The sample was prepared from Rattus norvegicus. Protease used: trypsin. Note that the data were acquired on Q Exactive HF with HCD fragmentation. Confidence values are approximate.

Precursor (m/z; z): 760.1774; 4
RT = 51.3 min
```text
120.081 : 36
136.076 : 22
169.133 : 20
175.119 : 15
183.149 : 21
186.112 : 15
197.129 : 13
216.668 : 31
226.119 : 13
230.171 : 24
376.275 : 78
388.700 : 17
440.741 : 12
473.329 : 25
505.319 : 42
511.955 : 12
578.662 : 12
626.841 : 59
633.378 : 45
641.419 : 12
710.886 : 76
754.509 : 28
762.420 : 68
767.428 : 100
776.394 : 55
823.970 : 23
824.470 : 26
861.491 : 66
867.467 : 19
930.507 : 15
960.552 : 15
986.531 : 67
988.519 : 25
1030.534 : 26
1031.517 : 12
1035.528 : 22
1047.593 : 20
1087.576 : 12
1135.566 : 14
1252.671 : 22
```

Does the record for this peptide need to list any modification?
Yes: a TMT 6/10/11-plex tag on the N-terminus, deamidation on N6 and a TMT 6/10/11-plex tag on K25.

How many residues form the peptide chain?
Its length is 25 residues.

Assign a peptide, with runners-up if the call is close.
1. [TMT6plex]-AVDHIN[Deamidated]STIAPALISSGLSVVEQEK[TMT6plex] (strong, 90%)

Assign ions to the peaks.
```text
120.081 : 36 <?>
136.076 : 22 <?>
169.133 : 20 <?>
175.119 : 15 <?>
183.149 : 21 <?>
186.112 : 15 <?>
197.129 : 13 <?>
216.668 : 31 <?>
226.119 : 13 <?>
230.171 : 24 <intact tag>
376.275 : 78 <y1>
388.700 : 17 <?>
440.741 : 12 <b6++>
473.329 : 25 <?>
505.319 : 42 <y2>
511.955 : 12 <?>
578.662 : 12 <?>
626.841 : 59 <b10++>
633.378 : 45 <y3>
641.419 : 12 <?>
710.886 : 76 <b12++>
754.509 : 28 <?>
762.420 : 68 <y4>
767.428 : 100 <b13++>
776.394 : 55 <?>
823.970 : 23 <b14++>
824.470 : 26 <b14++ M+1>
861.491 : 66 <y5>
867.467 : 19 <?>
930.507 : 15 <b17-H2O++>
960.552 : 15 <y6>
986.531 : 67 <?>
988.519 : 25 <?>
1030.534 : 26 <?>
1031.517 : 12 <?>
1035.528 : 22 <?>
1047.593 : 20 <y7>
1087.576 : 12 <?>
1135.566 : 14 <?>
1252.671 : 22 <b10>
```

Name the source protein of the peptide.
Gamma-enolase (Eno2, P07323), residues 65 to 89.

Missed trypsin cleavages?
The peptide contains none.

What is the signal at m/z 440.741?
The ion at m/z 440.741 is b6++, corresponding to the first 6 residues (AVDHIN), charge 2+.